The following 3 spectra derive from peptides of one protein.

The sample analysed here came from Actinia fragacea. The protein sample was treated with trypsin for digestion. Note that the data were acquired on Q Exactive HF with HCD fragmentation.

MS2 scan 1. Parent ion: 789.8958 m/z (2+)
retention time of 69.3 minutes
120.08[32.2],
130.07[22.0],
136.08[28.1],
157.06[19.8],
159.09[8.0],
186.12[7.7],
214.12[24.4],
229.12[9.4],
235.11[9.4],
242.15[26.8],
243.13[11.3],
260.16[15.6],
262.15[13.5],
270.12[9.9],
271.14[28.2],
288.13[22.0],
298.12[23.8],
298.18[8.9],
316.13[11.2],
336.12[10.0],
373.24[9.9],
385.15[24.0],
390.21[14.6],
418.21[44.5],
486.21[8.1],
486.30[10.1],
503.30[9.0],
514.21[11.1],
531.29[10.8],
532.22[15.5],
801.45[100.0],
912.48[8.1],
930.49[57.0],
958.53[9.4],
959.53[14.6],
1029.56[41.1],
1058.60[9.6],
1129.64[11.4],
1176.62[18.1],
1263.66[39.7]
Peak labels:
  262.15 y2 +SR
  801.45 y7
  930.49 y8 +E
  1029.56 y9 +V
  1176.62 y10 +F
  1263.66 y11 +S
  316.13 b2 +EW
  912.48 y8-H2O
  298.12 b2-H2O
  385.15 b3-H2O
  532.22 b4-H2O
  288.13 a2
  229.12 int(VE)
  235.11 int(SF)
  243.13 int(IE)
  298.18 int(PSL)
  120.08 immonium F
  159.09 immonium W
Best candidate: EWSFVEPSLIESR
ID confidence: 99%

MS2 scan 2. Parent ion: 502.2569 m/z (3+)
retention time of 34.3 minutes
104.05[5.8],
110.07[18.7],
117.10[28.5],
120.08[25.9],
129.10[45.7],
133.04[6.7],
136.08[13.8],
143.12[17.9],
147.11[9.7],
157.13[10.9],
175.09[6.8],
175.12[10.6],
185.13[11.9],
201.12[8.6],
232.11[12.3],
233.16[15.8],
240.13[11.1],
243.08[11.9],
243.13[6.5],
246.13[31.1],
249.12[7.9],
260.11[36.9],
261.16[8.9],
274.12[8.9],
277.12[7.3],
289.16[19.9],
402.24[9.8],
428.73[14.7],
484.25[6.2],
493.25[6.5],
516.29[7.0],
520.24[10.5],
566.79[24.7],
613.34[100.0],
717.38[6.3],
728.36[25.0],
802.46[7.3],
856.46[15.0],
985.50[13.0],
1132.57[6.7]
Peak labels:
  175.12 y1 +R
  289.16 y3 +GG
  402.24 y4 +L
  516.29 y5 +N
  613.34 y6 +P
  728.36 y7 +D
  856.46 y8 +K
  428.73 y8^2
  985.50 y9 +E
  493.25 y9^2
  1132.57 y10 +F
  566.79 y10^2
  260.11 b2 +VC(+57.02)
  484.25 y9-H2O^2
  232.11 a2
  233.16 int(IF-CO)
  246.13 int(C(+57.02)I-CO)
  249.12 int(FE-CO)
  261.16 int(IF)
  274.12 int(C(+57.02)I)
  277.12 int(FE)
  520.24 int(FEKD)
  120.08 immonium F
  133.04 immonium C(cam)
Best candidate: VC(+57.02)IFEKDPNLGGR
ID confidence: 99%

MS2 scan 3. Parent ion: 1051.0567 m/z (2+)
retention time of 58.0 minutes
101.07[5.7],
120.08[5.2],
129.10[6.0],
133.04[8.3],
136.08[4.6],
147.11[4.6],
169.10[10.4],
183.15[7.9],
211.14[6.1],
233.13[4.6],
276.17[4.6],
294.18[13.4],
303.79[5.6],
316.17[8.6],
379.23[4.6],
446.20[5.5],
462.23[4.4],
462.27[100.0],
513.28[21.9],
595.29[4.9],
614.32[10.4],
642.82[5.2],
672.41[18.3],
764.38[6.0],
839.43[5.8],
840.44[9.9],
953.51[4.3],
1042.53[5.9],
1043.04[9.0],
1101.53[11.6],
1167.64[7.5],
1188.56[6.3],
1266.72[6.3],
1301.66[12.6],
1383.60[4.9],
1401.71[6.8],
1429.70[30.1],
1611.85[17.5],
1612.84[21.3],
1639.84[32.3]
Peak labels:
  147.11 y1 +K
  294.18 y2 +F
  462.27 y4 +PA
  672.41 y6 +PI
  513.28 b4
  614.32 b5 +T
  839.43 b7 +PQ
  1101.53 b9 +FD
  1188.56 b10 +S
  1301.66 b11 +I
  1429.70 b12 +Q
  1639.84 b14 +PI
  129.10 y1-H2O
  276.17 y2-H2O
  642.82 b11-NH3^2
  1401.71 a12
  1611.85 a14
  1042.53 precursor-NH3^2
  169.10 int(PA)
  183.15 int(PI-CO)
  211.14 int(PI)
  316.17 int(PAF)
  379.23 int(PIPA)
  101.07 immonium Q
  120.08 immonium F
  1043.04 precursor-NH3^2 isotope
  1612.84 a14 isotope
Best candidate: RIQDTPQFDSIQPIPAFK
ID confidence: 99%

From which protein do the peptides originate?
Amine oxidase (LOC116296883, A0A6P8HWT9, Actinia tenebrosa).

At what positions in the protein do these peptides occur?
VCIFEKDPNLGGR (116-128), EWSFVEPSLIESR (169-181), RIQDTPQFDSIQPIPAFK (354-371).

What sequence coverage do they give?
The peptides include 44 of the 564 residues of the protein (8%).